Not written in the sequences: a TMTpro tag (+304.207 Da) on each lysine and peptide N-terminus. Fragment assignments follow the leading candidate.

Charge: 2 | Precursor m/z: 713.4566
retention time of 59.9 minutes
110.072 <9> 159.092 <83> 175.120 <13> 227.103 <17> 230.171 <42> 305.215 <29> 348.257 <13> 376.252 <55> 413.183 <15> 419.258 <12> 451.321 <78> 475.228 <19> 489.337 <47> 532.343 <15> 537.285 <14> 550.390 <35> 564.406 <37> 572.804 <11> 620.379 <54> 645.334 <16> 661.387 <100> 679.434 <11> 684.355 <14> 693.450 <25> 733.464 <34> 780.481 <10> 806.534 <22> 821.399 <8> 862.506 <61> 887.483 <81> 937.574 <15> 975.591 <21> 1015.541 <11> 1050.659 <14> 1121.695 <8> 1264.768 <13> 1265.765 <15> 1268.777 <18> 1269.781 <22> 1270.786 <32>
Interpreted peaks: 451.321: y1 +K, 564.406: y2 +L, 693.450: y3 +E, 806.534: y4 +L, 937.574: y5 +M, 1050.659: y6 +L, 376.252: b1 +A, 489.337: b2 +L, 620.379: b3 +M, 733.464: b4 +L, 862.506: b5 +E, 975.591: b6 +L, 348.257: a1, 305.215: whole tag
Ranking:
#1 ALMLELK, 0.99
Mods: only the fixed ones
Molecular formula: C53[13C]14H118N10[15N]4O16S
Mass error: +4.5 ppm
Matched intensity: 44%
Cleavages seen: 6 of 6
Protein: Ubiquitin-conjugating enzyme E2 R2 (Ube2r2, Q6ZWZ2)
Position in protein: 12-18
Neutral mass: 1424.899 Da
Probably mixed in: NLEPEWAAAATEVK, 3+, precursor 713.07. Ions: 532.343: b2, 550.390: y2, 661.387: b3, 679.434: y3, 780.481: y4, 887.483: b5

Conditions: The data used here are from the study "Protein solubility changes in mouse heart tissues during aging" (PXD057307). Source species: Mus musculus. Tissue fractions run on short SDS gels, in-gel trypsin digestion, 18-plex TMT labeling, pooled, basic pH reverse phase fractionation, nano C18 90 min gradient, Q Exactive HF data-dependent acquisition with HCD. Sample details: material: heart tissue; fraction: 31. The peptides come from proteins digested with trypsin. The fragmentation method was HCD, and the measurements were made on Q Exactive HF.